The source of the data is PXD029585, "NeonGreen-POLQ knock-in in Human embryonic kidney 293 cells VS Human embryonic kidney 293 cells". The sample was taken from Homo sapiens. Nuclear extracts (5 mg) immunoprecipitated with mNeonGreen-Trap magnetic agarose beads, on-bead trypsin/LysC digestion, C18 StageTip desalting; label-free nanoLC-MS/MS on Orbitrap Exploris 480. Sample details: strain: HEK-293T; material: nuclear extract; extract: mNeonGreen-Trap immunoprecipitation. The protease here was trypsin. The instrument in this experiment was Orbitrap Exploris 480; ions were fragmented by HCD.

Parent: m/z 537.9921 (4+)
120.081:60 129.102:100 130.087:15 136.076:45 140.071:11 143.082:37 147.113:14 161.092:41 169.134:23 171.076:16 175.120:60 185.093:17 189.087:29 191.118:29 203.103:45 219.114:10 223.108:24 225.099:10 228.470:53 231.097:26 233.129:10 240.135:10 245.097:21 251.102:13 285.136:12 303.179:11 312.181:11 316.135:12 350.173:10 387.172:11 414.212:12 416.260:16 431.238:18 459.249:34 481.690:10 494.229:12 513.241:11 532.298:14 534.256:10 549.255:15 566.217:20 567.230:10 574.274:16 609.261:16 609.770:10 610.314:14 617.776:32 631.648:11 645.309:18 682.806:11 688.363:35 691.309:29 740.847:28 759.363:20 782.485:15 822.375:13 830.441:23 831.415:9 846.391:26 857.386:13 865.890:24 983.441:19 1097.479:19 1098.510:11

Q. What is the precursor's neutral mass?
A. Taking the proton mass 1.00728 off the m/z and then multiplying by 4 gives 2147.939 Da.

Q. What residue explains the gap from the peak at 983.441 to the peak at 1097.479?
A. Peak-to-peak difference 114.038; matches asparagine (N), residue mass 114.043.

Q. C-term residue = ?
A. Arginine, symbol R.

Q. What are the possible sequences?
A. STTESYVFHNHSNADFHR
Estimated probability: 99%

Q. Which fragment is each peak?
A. 175.12 = y1, 312.18 = y2, 459.25 = y3, 574.27 = y4, 645.31 = y5, 759.36 = y6, 846.39 = y7, 983.44 = y8, 1097.48 = y9, 549.26 = y9^2, 617.78 = y10^2, 691.31 = y11^2, 740.85 = y12^2, 494.23 = y12^3, 822.38 = y13^2, 865.89 = y14^2, 189.09 = b2, 609.26 = y10-NH3^2, 682.81 = y11-NH3^2, 857.39 = y14-NH3^2, 171.08 = b2-H2O, 161.09 = a2, 185.09 = int. TT-H2O, 203.10 = int. TT, 223.11 = int. SY-CO, 225.10 = int. HS, 231.10 = int. TE, 251.10 = int. SY, 285.14 = int. FH, 350.17 = int. SYV, 120.08 = imm(F), 136.08 = imm(Y)

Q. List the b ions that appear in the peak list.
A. b2.

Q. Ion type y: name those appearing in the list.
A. y1, y2, y3, y4, y5, y6, y7, y8, y9, y10, y11, y12, y13 and y14.

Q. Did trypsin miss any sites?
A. No, none.